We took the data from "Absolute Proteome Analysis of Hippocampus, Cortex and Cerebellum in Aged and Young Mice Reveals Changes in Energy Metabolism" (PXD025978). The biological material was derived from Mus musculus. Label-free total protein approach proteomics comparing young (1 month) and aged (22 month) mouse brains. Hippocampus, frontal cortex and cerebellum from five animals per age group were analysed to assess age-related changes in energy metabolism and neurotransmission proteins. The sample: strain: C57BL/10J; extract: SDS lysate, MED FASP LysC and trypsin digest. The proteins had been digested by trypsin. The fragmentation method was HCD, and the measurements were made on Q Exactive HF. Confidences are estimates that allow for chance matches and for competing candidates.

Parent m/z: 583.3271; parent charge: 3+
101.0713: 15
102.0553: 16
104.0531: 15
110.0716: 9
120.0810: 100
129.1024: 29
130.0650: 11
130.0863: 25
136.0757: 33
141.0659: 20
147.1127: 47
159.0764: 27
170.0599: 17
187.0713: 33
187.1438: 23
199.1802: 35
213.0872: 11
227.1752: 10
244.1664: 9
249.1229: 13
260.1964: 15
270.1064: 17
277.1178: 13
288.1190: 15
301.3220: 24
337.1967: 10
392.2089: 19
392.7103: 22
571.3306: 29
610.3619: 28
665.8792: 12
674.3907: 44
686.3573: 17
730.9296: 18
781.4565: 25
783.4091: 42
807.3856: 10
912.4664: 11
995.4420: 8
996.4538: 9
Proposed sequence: GETLQGLRANLTYAIK, 90%
Modifications: none; Chemical formula: C77H130N22O24; Error: -1.9 ppm; Matched intensity: 45%; Bond coverage: 6 of 15; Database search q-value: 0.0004; Protein match: Translation initiation factor eIF2B subunit alpha (Eif2b1, Q99LC8); Location: 39-54; Species: Mus musculus; Neutral mass: 1746.959 Da; Order taken from the database: G1-E2, G6-A14
Fragment assignments: 147.1127: y1; 674.3907: y12^2+; 136.0757: immonium Y; 187.0713: b2; 129.1024: y1-18; 610.3619: y11^2+; 159.0764: a2; 130.0863: y1-17; 781.4565: y14^2+; 730.9296: y13^2+; 270.1064: b3-18; 102.0553: immonium E; 288.1190: b3; 260.1964: y2; 101.0713: immonium Q; 665.8792: y12-17^2+